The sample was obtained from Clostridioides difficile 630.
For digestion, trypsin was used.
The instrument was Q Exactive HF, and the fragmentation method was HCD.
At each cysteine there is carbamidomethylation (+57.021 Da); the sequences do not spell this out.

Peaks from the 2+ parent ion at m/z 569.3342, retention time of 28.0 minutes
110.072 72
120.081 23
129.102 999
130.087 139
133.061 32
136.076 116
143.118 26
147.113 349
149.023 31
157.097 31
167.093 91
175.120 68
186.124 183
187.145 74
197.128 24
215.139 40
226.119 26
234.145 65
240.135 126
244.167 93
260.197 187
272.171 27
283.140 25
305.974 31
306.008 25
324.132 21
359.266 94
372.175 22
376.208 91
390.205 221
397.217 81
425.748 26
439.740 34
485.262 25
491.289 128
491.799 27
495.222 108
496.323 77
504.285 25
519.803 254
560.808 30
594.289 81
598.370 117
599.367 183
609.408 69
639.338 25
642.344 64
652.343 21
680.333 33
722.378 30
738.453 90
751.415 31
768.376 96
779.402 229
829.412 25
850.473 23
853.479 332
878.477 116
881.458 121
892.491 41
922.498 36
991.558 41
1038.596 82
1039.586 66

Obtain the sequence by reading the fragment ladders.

Precursor m/z 569.3342 at 2+ works out to 1136.654 Da neutral mass.

y ions: C-terminus first, starting mass water plus a proton (19.018):
y1 147.113: +128.095 = K
y2 260.197: +113.084 = L/I
y3 359.266: +99.069 = V
y4 496.323: +137.057 = H
y5 609.408: +113.085 = L/I
y6 738.453: +129.045 = E
y7 853.479: +115.026 = D
y9 1038.596: +185.117 = a mass that would fit G + K
Remainder from the last y ion to MH+: 99.07 = V

Start at 1.007 (a proton) and follow the b series from the N-terminus:
b ion 157.097: +156.090 = a mass that would fit R, or G + V
b ion 642.344: +485.247 = an unresolved gap
b ion 779.402: +137.058 = H
b ion 878.477: +99.075 = V
b ion 991.558: +113.081 = L/I
Spacing between the final b ion and MH+ minus water: 128.09 = K

The complement of y 1038.596 lies 57.02 from b 157.097: G
The complement of y 853.479 lies 128.09 from b 157.097: K

The match is VGKDELHVLK (calculated mass 1136.655 Da). The steps do not tell L from I, so the letters chosen there are not shown by the ladders.

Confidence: 99%
Ion assignments: 110.072 [imm H] | 129.102 [a2] | 130.087 [y1-NH3] | 147.113 [y1] | 157.097 [b2] | 186.124 [internal GK] | 260.197 [y2] | 359.266 [y3] | 390.205 [b7++] | 439.740 [b8++] | 491.289 [y8++] | 495.222 [internal DELH] | 496.323 [y4] | 519.803 [y9++] | 609.408 [y5] | 642.344 [b6] | 738.453 [y6] | 751.415 [a7] | 779.402 [b7] | 853.479 [y7] | 878.477 [b8] | 991.558 [b9] | 1038.596 [y9]